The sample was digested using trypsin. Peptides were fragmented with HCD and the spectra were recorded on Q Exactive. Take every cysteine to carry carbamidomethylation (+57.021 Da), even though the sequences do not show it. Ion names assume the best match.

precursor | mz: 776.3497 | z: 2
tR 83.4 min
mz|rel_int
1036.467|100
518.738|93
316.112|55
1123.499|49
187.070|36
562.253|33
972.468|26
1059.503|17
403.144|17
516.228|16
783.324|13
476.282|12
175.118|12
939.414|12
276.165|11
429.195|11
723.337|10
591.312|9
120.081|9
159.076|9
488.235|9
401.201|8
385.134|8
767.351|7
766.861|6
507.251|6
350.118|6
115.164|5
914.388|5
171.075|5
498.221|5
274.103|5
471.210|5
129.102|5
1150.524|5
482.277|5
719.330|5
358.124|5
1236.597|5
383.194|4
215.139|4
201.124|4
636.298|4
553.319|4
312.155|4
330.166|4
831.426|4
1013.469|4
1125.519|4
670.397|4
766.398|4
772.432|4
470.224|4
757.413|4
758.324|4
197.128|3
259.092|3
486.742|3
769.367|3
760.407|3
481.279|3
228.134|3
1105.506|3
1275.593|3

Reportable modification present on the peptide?
Yes (oxidation on M9).

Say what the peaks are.
  175.118 y1
  507.251 y5
  636.298 y6
  783.324 y7
  939.414 y9
  1036.467 y10
  518.738 y10++
  1123.499 y11
  562.253 y11++
  1236.597 y12
  187.070 b2
  316.112 b3
  429.195 b4
  516.228 b5
  769.367 b8
  719.330 y7-CH4SO
  972.468 y10-CH4SO
  486.742 y10-CH4SO++
  1059.503 y11-CH4SO
  498.221 b5-H2O
  159.076 a2
  401.201 a4
  488.235 a5
  767.351 prec-H2O++
  201.124 internal IS
  259.092 internal EE
  312.155 internal EIS-H2O
  330.166 internal EIS

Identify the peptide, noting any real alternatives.
GEEISPGVM(+15.99)ESSASR
Match confidence: very strong